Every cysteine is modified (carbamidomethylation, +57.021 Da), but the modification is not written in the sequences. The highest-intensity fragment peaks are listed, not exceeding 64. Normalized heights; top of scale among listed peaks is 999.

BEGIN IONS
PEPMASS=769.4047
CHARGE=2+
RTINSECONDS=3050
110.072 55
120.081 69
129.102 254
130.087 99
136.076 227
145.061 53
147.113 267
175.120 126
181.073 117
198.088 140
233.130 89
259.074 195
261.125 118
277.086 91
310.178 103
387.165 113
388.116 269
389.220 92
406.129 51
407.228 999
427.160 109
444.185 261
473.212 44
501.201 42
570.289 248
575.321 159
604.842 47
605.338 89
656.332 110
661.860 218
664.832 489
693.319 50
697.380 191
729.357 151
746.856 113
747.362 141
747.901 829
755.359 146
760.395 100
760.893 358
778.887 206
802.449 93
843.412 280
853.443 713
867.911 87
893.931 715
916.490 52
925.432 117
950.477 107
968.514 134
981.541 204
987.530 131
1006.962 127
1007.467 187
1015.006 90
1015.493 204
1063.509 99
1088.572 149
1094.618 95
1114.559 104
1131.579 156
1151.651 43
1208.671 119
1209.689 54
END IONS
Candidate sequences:
1. (carb)-TANGGLKPSVYPYK, 99%
PTMs: carbamylation on the N-terminus
Calculated monoisotopic mass: 1536.7936 Da
Precursor mass error: +0.8 ppm
Matched intensity: 48%
Backbone bonds with an ion: 11 of 13
Measured neutral mass: 1536.795 Da
Residues the ladder does not order: P8-V10
Assigned peaks: y1-H2O+ 129.102; y1-NH3+ 130.087; immonium Y 136.076; b1+ 145.061; y1+ 147.113; b2-H2O+ 198.088; internal-YP-CO 233.130; internal-YP 261.125; y2+ 310.178; b4+ 387.165; y3-H2O+ 389.220; y3+ 407.228; b5-NH3+ 427.160; b5+ 444.185; y4+ 570.289; y11++ 604.842; y12++ 661.860; y13++ 697.380; precursor-H2O++ 760.395; precursor-NH3++ 760.893; y7+ 853.443; b10+ 968.514; y8+ 981.541; y9+ 1094.618; b11-NH3+ 1114.559; b11+ 1131.579; y10+ 1151.651; y11+ 1208.671

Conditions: Material from Homo sapiens was analysed. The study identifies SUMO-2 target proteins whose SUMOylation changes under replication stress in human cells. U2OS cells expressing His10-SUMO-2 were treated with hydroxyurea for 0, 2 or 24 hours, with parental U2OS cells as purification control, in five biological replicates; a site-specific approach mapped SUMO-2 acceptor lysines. Experimental condition: strain: U2OS; treatment: hydroxyurea; time: 24 h; extract: His10-SUMO-2 conjugate purification (denaturing). Proteins were digested with trypsin. Note that fragmentation was by HCD.